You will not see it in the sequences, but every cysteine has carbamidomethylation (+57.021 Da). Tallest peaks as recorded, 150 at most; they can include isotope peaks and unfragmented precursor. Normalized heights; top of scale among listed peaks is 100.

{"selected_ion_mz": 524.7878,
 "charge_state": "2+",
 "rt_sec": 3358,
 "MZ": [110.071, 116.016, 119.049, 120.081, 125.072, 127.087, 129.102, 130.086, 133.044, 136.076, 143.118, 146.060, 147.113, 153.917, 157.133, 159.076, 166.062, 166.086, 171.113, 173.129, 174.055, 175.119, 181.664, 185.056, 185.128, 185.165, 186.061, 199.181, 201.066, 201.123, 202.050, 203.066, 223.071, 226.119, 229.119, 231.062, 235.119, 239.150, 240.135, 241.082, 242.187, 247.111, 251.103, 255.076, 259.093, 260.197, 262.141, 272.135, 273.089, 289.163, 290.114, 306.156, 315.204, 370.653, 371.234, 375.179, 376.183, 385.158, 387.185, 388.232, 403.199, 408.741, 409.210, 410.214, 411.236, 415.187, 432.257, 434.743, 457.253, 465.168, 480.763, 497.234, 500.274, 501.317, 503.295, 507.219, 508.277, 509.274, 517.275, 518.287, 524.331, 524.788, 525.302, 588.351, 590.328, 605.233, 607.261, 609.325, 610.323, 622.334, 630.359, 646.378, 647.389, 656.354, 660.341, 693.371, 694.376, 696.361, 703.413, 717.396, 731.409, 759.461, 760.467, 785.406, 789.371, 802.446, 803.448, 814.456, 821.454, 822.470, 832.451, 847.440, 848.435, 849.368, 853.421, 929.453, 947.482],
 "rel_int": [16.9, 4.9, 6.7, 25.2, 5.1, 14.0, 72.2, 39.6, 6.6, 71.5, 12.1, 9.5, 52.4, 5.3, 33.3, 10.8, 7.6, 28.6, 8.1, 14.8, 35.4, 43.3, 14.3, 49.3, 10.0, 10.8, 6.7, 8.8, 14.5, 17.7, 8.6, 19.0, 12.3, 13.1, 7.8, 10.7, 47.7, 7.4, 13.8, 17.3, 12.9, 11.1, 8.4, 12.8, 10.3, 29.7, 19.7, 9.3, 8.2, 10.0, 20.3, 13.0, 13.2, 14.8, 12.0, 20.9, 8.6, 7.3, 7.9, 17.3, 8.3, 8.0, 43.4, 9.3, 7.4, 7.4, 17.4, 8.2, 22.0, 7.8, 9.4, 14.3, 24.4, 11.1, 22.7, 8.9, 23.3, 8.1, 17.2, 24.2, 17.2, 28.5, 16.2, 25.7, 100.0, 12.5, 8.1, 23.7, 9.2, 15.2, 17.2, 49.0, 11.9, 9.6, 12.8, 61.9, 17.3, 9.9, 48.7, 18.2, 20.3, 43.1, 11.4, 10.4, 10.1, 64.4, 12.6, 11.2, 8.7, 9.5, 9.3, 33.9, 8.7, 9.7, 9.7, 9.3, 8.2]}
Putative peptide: AW[Dioxidation]IKEELK
Match confidence: 90%
PTMs: dioxidation on W2; Mass error: +0.9 ppm; Share of listed intensity explained: 21%; Bond coverage: 6 of 7; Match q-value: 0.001; Measured neutral mass: 1047.561 Da
Assignments:
y1-H2O+ 129.102
y1-NH3+ 130.086
y1+ 147.113
y2-H2O+ 242.187
y2+ 260.197
b2+ 290.114
y3-H2O+ 371.234
b3+ 403.199
y7-NH3++ 480.763
y4-H2O+ 500.274
y4+ 518.287
precursor++ 524.788
y5+ 646.378
b5+ 660.341
y6+ 759.461
y6+ 13C 760.467
b6+ 789.371

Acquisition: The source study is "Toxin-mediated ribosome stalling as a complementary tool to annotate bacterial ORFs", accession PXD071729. The sample was sourced from Mycobacterium tuberculosis H37Rv. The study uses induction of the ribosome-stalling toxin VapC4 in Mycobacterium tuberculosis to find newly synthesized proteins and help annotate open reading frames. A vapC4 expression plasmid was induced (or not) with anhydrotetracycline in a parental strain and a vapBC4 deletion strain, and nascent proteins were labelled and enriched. The peptides come from proteins digested with trypsin. Analysis was carried out on Orbitrap Eclipse.